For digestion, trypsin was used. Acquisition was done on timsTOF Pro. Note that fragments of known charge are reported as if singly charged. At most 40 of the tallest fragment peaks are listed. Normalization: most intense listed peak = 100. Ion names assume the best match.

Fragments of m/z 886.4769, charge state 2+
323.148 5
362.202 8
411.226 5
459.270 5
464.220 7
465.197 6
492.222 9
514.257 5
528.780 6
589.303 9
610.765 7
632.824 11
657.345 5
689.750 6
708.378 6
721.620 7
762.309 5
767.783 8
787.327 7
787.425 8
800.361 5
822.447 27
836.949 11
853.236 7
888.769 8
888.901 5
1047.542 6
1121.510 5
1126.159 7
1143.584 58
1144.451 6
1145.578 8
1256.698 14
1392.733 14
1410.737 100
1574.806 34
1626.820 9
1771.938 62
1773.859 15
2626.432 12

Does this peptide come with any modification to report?
Modifications to report: none.

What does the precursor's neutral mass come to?
Result 1770.939 Da; calc: (m/z − 1.00728) × 2.

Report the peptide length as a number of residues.
16 amino acid residues.

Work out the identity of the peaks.
1410.737	y13
1771.938	parent
1143.584	y10
822.447	y7
1256.698	y11
1392.733	y13-H2O
836.949	y15 2+
589.303	internal PGLPSH
787.425	y14 2+
362.202	b3
1047.542	b10
708.378	y6-NH3
657.345	y12 2+

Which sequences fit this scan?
{"VVYPGLPSHPQHELAK": "99%"}

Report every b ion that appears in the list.
b3 and b10.

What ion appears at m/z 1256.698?
m/z 1256.698 is assigned as y11, that is, the last 11 residues (LPSHPQHELAK), charge 1+.

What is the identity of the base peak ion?
The ion y13 accounts for m/z 1410.737: the last 13 residues (PGLPSHPQHELAK), charge 1+.

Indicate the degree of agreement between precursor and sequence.
Theoretical m/z 886.4781; mass error -1.4 ppm.